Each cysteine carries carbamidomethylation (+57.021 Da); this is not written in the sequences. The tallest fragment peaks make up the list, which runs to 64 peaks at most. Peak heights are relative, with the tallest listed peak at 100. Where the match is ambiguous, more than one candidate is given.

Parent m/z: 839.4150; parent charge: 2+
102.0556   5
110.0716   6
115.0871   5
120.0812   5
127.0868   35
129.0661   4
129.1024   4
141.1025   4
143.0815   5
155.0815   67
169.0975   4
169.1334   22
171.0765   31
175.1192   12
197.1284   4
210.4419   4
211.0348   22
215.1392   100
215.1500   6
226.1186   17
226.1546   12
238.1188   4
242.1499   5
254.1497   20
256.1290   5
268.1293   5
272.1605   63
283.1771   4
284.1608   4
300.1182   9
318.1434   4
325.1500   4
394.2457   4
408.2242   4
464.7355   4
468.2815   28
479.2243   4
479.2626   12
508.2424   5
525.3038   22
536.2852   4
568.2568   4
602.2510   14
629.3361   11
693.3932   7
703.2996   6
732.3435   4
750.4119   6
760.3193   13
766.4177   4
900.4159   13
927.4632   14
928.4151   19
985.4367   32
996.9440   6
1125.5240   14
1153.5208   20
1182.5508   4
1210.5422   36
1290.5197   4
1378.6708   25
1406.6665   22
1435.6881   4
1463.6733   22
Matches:
  SGDRGETGPAGPAGPVGPV [almost certain, 99%]
PTMs: none; Formula: C70H112N22O26; Monoisotopic mass: 1676.8118 Da; Matched intensity: 74%; Organism: Homo sapiens; Observed mass: 1676.815 Da; Peptide ends: one end was not made by the enzyme; Order not shown by the fragments: S1-E6, P9-A10, P12-A13, P15-V16, P18-V19
Fragment ions: 102.0556 (immonium E) | 127.0868 (internal GP-CO) | 129.0661 (internal AG) | 141.1025 (internal PA-CO) | 155.0815 (internal GP) | 169.0975 (internal PA) | 197.1284 (y2-H2O) | 215.1392 (y2) | 226.1186 (internal GPA) | 238.1188 (internal TGP-H2O) | 254.1497 (y3-H2O) | 256.1290 (internal TGP) | 272.1605 (y3) | 468.2815 (y5) | 479.2626 (internal PAGPVG) | 525.3038 (y6) | 568.2568 (b13-H2O 2+) | 602.2510 (b6) | 693.3932 (y8) | 703.2996 (b7) | 732.3435 (b17 2+) | 750.4119 (y9) | 760.3193 (b8) | 900.4159 (a10) | 928.4151 (b10) | 985.4367 (b11) | 1125.5240 (a13) | 1153.5208 (b13) | 1182.5508 (a14) | 1210.5422 (b14) | 1378.6708 (a16) | 1406.6665 (b16) | 1435.6881 (a17) | 1463.6733 (b17)

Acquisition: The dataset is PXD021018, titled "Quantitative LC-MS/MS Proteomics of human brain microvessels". The sample was prepared from Homo sapiens. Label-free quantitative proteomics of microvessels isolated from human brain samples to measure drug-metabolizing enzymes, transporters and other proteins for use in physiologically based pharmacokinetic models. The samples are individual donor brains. Experimental condition: material: brain microvessels; extract: tryptic peptides (FASP). Enzymatic digestion was performed using trypsin. Fragmentation was carried out by HCD, with Q Exactive HF as the instrument.